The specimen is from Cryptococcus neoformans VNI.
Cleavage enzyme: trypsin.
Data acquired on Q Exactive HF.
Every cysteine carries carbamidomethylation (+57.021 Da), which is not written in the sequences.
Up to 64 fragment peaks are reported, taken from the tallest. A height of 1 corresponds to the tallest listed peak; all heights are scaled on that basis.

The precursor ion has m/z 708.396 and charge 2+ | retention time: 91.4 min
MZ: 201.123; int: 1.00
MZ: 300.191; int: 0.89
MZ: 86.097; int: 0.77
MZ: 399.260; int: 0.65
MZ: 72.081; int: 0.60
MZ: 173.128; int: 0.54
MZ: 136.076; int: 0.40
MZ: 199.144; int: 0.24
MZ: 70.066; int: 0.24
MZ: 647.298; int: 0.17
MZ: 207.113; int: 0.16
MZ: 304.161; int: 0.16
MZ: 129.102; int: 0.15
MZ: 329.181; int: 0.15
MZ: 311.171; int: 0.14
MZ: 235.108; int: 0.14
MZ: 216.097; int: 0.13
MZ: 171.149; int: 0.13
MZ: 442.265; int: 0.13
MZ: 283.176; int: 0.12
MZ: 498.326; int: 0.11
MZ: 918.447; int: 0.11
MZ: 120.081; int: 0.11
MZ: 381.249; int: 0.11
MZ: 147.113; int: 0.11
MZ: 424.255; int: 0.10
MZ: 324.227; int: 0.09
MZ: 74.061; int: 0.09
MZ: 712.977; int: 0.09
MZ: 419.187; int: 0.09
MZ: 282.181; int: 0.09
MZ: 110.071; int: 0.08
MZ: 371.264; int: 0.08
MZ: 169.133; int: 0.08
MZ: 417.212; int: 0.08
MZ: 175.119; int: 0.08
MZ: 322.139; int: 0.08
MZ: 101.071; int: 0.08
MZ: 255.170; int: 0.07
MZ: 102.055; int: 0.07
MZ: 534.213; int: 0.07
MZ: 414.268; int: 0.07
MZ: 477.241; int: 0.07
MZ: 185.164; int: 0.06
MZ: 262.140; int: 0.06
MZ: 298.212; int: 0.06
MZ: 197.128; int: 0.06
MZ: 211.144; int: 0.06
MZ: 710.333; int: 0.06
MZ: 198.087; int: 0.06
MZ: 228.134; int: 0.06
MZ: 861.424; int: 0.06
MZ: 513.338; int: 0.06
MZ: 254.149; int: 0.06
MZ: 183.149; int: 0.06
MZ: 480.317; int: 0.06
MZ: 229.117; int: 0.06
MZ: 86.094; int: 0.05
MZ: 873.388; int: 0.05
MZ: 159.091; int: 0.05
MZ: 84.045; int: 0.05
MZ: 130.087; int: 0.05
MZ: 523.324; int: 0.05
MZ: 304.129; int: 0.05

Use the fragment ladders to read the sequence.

Neutral mass 1414.777 Da (precursor m/z 708.396, 2+).

Beginning at water plus a proton (19.018), read the y ions from the C-terminus:
y1 175.119: +156.101 = R
y2 304.161: +129.042 = E
y3 419.187: +115.026 = D
y4 534.213: +115.026 = D
y5 647.298: +113.085 = L/I
y7 861.424: +214.126 = possibly L/I + T
y8 918.447: +57.023 = G
Going from the last y ion to the whole peptide (MH+): 497.34 = a gap that this step does not resolve

b series, reading in from the N-terminus, initial value a proton (1.007):
b2 201.123: +200.116 = possibly L/I + S, or T + V
b3 300.191: +99.068 = V
b4 399.260: +99.069 = V
b5 498.326: +99.066 = V

Putting the steps together: <gap 200.116>VVVG<gap 214.126>LDDER. This is not a full sequence. Read L as L or I.

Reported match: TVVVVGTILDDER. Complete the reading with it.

Gap 200.116 -> TV (200.116)
Gap 214.126 -> TI (214.132)
Its calculated mass is 1414.767 Da, and the precursor gives 1414.777.

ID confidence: strong, 90%
Fragment assignments:
ion	m/z
immonium V	72.081
a1	74.061
immonium E-H2O	84.045
immonium L/I	86.097
immonium E	102.055
int. VV-CO	171.149
a2	173.128
y1	175.119
int. VV	199.144
b2	201.123
int. LD	229.117
b3-H2O	282.181
int. VVV	298.212
b3	300.191
y2	304.161
a4	371.264
b4-H2O	381.249
b4	399.260
y3	419.187
b5-H2O	480.317
b5	498.326
y4	534.213
y5	647.298
y7	861.424
y8	918.447